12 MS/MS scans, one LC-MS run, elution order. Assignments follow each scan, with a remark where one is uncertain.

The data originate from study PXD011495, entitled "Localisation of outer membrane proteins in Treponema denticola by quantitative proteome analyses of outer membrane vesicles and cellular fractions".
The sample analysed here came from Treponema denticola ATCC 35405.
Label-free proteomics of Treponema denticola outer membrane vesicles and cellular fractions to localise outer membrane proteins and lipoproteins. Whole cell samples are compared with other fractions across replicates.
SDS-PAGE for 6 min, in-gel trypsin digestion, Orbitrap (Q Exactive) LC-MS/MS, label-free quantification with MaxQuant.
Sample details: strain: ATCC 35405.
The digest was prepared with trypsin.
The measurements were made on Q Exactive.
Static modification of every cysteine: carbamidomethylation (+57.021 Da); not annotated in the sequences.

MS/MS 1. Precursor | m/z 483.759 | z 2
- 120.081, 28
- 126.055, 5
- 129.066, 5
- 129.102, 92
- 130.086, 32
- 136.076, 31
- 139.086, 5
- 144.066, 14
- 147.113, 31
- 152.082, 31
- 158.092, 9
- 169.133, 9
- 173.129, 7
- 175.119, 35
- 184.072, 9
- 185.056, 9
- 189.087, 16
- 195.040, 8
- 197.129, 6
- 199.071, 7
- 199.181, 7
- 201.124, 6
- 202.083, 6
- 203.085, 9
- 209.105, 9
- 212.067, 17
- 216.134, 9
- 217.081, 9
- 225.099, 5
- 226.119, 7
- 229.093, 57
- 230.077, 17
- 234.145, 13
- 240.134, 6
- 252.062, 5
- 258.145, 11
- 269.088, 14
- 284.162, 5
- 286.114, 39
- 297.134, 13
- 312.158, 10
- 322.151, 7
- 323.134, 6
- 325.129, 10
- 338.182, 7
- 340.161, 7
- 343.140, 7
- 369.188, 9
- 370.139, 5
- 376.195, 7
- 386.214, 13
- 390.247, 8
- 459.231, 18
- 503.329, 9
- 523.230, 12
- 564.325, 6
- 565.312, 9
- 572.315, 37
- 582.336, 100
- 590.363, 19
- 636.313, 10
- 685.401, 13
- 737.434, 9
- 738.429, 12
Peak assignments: y(1) at 175.119 | y(4) at 386.214 | y(6) at 582.336 | y(8) at 738.429 | b(2) at 229.093 | b(3) at 286.114 | y(1)-NH3 at 158.092 | y(4)-NH3 at 369.188 | y(6)-NH3 at 565.312 | b(2)-NH3 at 212.067 | b(3)-NH3 at 269.088
Interpretation: NNGVPVGPGR (75%); another sequence or form (25%)
Precursor neutral mass: 965.503 Da

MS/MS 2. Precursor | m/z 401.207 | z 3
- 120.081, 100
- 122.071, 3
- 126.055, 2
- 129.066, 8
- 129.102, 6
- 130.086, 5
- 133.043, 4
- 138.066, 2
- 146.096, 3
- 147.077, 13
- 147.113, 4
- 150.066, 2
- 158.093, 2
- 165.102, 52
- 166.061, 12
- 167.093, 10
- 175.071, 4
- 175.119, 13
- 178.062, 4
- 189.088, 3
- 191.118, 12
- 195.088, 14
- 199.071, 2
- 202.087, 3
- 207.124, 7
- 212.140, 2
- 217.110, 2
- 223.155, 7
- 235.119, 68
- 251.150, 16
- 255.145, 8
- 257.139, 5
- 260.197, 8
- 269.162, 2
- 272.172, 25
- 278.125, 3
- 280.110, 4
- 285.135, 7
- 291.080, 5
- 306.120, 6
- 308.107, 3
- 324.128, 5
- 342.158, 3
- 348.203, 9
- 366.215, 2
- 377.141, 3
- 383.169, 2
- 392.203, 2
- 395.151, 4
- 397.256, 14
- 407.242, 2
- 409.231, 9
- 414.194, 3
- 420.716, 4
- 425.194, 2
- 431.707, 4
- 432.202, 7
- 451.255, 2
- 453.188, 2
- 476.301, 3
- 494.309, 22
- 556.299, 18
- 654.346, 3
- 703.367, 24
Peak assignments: nothing assigned
Interpretation: no peptide assigned
Precursor neutral mass: 1200.599 Da

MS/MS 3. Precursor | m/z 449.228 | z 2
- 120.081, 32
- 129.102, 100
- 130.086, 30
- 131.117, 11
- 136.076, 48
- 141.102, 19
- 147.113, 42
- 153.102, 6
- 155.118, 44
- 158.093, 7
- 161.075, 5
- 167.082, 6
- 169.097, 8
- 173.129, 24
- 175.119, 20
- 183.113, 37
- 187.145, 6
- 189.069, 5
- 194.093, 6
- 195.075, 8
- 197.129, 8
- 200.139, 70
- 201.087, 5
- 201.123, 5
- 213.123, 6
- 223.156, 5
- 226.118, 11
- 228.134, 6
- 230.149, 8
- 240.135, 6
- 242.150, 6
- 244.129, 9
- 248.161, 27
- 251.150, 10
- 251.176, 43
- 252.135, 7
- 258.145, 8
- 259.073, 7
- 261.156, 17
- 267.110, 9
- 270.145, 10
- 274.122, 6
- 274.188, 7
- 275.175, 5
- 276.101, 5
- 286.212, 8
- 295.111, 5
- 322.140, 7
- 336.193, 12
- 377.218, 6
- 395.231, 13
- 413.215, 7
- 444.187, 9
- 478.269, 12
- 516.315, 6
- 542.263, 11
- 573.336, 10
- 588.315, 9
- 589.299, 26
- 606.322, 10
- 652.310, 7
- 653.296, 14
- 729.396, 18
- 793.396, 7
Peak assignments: y(1) at 147.113 | y(2) at 248.161 | y(3) at 395.231 | y(4) at 542.263 | b(2) at 228.134 | y(1)-H2O at 129.102 | y(1)-NH3 at 130.086 | y(2)-H2O at 230.149 | y(3)-H2O at 377.218 | y(4)-CH4SO at 478.269 | y(5)-CH4SO at 606.322 | y(5)-H2O at 652.310 | y(5)-NH3 at 653.296 | a(2) at 200.139 | Imm-F at 120.081
Interpretation: NLQM[Oxidation]FTK (90%)
Elemental formula: C39H64N10O12S
Share of listed intensity explained: 40%
Organism: Treponema denticola
Precursor neutral mass: 896.441 Da

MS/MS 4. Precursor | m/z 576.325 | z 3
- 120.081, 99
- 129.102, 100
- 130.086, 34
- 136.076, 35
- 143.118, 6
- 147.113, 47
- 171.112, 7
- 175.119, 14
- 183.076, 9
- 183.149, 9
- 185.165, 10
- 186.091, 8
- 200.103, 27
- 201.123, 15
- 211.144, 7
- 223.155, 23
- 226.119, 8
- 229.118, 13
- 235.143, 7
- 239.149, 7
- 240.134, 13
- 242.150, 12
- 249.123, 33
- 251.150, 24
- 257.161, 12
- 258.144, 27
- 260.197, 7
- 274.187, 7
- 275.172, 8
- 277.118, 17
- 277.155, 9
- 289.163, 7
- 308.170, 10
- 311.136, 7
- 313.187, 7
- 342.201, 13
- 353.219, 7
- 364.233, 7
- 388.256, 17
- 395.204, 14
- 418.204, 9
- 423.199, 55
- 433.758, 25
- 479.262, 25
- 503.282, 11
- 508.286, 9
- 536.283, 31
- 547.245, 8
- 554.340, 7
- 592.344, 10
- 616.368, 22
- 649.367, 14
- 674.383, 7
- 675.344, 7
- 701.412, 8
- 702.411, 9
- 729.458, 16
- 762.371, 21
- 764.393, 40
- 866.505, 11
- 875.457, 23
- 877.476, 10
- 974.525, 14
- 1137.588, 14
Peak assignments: nothing assigned
Interpretation: not identified
Precursor neutral mass: 1725.953 Da

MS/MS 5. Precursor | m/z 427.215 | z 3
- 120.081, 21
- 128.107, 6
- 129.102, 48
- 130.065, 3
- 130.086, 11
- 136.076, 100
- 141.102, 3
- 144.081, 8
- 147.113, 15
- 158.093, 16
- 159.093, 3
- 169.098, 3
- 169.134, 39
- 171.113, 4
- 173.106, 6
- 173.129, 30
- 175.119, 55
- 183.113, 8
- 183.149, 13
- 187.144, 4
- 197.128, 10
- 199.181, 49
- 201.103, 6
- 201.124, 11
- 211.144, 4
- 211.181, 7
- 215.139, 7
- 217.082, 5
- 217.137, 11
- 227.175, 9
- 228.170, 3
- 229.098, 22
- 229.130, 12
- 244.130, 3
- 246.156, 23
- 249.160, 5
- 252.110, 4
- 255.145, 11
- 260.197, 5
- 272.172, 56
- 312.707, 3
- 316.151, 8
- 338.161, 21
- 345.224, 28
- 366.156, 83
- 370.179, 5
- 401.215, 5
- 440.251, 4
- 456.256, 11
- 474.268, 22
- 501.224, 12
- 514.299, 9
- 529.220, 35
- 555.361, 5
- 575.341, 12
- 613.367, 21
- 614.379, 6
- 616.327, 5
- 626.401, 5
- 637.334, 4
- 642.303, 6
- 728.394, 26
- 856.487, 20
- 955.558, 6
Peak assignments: nothing assigned
Interpretation: no reliable match
Precursor neutral mass: 1278.623 Da
Part of the spectrum fits: IIPVKDVLEPR, charge 3, m/z 426.93; its peaks: y(1) at 175.119 | b(2) at 227.175 | y(2) at 272.172 | y(3) at 401.215 | y(4) at 514.299 | y(5) at 613.367 | y(6) at 728.394 | y(7) at 856.487 | y(8) at 955.558

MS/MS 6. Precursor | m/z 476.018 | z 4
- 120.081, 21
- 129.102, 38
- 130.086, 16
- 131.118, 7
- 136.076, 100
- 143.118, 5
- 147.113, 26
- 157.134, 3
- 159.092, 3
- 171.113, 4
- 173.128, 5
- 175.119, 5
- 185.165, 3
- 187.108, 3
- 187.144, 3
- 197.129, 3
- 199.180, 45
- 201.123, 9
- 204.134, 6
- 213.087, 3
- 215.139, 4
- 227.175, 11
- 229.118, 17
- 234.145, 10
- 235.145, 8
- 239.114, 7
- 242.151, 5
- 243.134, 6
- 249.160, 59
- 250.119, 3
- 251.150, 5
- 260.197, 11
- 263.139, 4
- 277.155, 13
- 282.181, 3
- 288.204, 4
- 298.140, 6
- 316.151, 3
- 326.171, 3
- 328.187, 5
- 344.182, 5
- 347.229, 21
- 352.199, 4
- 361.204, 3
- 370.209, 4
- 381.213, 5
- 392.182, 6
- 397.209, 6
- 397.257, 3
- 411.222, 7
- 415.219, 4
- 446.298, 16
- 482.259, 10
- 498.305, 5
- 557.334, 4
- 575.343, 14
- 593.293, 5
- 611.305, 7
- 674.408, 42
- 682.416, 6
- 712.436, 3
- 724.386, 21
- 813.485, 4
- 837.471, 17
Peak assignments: y(1) at 147.113 | y(2) at 260.197 | y(3) at 397.257 | y(6) at 712.436 | y(7) at 813.485 | b(2) at 242.151 | b(3) at 370.209 | b(4) at 498.305 | y(1)-H2O at 129.102 | y(1)-NH3 at 130.086 | b(3)-H2O at 352.199 | Imm-Y at 136.076
Interpretation: LQQKYDQAITTLTHLK (98%)
Elemental formula: C85H141N23O26
Share of listed intensity explained: 31%
Organism: Treponema denticola
Precursor neutral mass: 1900.043 Da

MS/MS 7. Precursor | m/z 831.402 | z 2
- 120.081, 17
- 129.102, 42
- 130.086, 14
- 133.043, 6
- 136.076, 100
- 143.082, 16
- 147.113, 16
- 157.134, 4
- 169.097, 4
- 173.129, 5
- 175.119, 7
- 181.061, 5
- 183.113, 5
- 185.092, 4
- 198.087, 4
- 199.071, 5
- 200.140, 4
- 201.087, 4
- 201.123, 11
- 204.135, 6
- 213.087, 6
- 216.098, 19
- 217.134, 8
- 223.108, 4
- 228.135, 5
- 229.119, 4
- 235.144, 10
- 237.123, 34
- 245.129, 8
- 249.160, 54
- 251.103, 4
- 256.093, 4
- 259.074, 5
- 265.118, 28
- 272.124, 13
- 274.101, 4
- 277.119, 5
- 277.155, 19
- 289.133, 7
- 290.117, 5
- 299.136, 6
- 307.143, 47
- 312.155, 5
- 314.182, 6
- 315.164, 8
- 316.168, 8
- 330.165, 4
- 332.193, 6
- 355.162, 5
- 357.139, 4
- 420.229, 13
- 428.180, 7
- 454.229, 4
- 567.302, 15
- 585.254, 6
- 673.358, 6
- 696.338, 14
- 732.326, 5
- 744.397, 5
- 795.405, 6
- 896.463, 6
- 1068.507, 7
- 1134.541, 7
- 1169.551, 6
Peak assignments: nothing assigned
Interpretation: no reliable match
Precursor neutral mass: 1660.789 Da

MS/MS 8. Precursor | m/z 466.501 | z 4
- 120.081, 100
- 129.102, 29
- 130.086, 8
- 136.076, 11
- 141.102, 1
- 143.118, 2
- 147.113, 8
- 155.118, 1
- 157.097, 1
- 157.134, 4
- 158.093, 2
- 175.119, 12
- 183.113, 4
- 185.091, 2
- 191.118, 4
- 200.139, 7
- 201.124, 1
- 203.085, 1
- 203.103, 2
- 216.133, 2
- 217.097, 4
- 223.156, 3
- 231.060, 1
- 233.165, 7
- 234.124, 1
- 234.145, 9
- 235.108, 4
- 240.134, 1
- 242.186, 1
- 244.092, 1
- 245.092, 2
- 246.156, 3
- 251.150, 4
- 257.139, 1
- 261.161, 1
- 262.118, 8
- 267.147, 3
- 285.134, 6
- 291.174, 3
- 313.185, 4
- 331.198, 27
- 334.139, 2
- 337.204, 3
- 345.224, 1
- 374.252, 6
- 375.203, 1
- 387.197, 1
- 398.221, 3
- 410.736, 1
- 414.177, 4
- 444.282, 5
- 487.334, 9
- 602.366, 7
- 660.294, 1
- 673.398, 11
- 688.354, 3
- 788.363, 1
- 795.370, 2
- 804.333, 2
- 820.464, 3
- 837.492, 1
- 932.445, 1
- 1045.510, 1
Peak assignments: y(1) at 147.113 | y(2) at 234.145 | y(3) at 331.198 | y(4) at 444.282 | y(5)++ at 291.174 | y(11)++ at 688.354 | b(2) at 261.161 | b(3) at 375.203 | y(1)-H2O at 129.102 | y(1)-NH3 at 130.086 | y(2)-H2O at 216.133 | y(3)-H2O at 313.185 | y(3)-H2O++ at 157.097 | a(2) at 233.165 | internal PS at 185.091 | internal HI-CO at 223.156 | internal FN-CO at 234.124 | internal LK at 242.186 | internal EN at 244.092 | internal HI at 251.150 | internal FH-CO at 257.139 | internal FN at 262.118 | internal FH at 285.134 | internal FHI at 398.221 | internal EFH at 414.177 | Imm-F at 120.081
Interpretation: IFNLKENFEFHIPSK (98%)
Elemental formula: C89H131N21O23
Share of listed intensity explained: 66%
Organism: Treponema denticola
Precursor neutral mass: 1861.975 Da

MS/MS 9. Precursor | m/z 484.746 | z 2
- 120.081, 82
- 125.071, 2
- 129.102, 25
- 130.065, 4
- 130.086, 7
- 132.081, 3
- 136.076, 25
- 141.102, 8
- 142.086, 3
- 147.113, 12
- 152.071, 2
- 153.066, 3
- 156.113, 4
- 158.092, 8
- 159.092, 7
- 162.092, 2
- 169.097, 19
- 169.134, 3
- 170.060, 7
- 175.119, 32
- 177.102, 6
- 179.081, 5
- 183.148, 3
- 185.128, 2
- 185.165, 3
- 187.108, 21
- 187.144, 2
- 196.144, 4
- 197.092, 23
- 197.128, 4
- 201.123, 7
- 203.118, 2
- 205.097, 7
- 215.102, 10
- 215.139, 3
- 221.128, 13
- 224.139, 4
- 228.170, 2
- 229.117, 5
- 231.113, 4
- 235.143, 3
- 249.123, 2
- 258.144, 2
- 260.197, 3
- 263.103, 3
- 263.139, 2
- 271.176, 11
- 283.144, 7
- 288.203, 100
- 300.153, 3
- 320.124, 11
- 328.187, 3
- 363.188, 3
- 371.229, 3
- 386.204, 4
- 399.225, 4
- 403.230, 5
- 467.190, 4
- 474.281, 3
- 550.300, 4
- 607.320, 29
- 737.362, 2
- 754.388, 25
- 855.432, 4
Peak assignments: nothing assigned
Interpretation: no peptide assigned
Precursor neutral mass: 967.477 Da

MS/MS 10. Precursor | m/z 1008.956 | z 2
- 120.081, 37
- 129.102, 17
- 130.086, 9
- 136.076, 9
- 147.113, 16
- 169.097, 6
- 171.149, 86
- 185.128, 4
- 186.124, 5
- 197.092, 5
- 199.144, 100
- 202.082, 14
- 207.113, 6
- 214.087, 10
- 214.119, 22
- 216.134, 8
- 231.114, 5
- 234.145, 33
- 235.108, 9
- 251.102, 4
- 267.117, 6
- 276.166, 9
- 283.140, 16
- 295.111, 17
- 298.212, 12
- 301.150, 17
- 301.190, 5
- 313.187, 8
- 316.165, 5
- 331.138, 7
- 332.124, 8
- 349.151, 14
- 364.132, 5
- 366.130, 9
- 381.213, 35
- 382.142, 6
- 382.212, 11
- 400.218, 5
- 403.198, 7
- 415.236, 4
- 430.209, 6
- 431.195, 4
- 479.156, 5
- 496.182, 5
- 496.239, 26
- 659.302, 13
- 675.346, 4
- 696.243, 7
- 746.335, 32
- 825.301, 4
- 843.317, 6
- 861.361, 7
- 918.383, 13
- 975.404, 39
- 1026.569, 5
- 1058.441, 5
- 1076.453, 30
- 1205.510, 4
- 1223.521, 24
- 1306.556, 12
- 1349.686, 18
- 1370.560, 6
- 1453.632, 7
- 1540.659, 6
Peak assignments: nothing assigned
Interpretation: none found
Precursor neutral mass: 2015.897 Da

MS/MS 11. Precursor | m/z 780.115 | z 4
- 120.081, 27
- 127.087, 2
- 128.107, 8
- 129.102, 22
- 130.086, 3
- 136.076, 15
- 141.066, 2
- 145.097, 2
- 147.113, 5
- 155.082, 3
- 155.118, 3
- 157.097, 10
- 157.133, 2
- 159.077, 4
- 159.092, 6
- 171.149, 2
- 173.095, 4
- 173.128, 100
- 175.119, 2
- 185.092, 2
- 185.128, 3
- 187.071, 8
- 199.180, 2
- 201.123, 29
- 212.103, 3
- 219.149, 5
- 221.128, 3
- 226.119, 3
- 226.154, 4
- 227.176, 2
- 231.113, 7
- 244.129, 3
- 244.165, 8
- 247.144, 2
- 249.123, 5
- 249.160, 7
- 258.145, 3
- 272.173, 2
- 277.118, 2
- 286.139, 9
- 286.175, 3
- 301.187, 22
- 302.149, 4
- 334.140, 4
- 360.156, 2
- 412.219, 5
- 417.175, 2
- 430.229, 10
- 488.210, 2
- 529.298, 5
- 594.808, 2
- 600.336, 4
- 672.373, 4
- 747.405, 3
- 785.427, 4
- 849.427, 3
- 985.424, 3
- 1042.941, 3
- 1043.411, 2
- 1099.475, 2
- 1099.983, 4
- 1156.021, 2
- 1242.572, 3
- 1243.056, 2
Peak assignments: nothing assigned
Interpretation: no reliable match
Precursor neutral mass: 3116.431 Da

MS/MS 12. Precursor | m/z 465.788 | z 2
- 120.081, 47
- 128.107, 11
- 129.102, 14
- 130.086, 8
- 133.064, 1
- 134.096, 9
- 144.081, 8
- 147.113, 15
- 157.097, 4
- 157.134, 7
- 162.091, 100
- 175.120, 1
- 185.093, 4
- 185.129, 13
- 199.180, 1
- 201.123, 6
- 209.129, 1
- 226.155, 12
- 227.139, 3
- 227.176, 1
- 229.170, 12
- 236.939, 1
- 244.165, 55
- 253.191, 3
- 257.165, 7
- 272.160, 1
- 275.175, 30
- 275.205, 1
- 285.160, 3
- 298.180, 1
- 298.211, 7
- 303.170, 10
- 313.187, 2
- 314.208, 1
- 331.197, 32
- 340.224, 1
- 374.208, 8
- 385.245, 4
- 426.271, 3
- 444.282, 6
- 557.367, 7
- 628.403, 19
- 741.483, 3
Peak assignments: nothing assigned
Interpretation: unassigned
Precursor neutral mass: 929.561 Da